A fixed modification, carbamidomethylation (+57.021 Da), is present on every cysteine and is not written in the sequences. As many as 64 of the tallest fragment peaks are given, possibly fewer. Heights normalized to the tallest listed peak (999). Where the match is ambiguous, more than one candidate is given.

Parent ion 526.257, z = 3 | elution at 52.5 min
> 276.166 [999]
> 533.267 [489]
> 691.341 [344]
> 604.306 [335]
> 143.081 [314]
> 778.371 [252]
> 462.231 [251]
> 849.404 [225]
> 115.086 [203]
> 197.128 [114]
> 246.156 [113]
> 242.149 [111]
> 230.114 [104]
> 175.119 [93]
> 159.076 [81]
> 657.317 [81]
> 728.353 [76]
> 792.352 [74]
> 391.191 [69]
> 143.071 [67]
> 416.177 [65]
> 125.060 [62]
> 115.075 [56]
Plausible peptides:
  AAVADATGAASSAAADTR, fairly confident, 95%
Molecular formula: C62H105N21O27; Theoretical neutral mass: 1575.7489 Da; Protein match: Uncharacterized protein (CHLRE_06g263250v5, A0A2K3DMT2); Taxon: Chlamydomonas reinhardtii; Neutral mass: 1575.749 Da; Residues the ladder does not order: A4-G8
Ions assigned: 276.166 -> y(2) | 533.267 -> y(5) | 691.341 -> y(7) | 604.306 -> y(6) | 143.081 -> b(2) | 778.371 -> y(8) | 462.231 -> y(4) | 849.404 -> y(9) | 115.086 -> a(2) | 242.149 -> b(3) | 230.114 -> internal-ATG | 175.119 -> y(1) | 159.076 -> internal-TG | 657.317 -> b(8) | 728.353 -> b(9) | 391.191 -> y(3)

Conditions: The material is from Chlamydomonas reinhardtii. Conditions of this sample: material: soluble secretome of mating gametes; extract: SDS-PAGE gel slice, tryptic digest. Protease: trypsin. Acquisition was done on Orbitrap Fusion.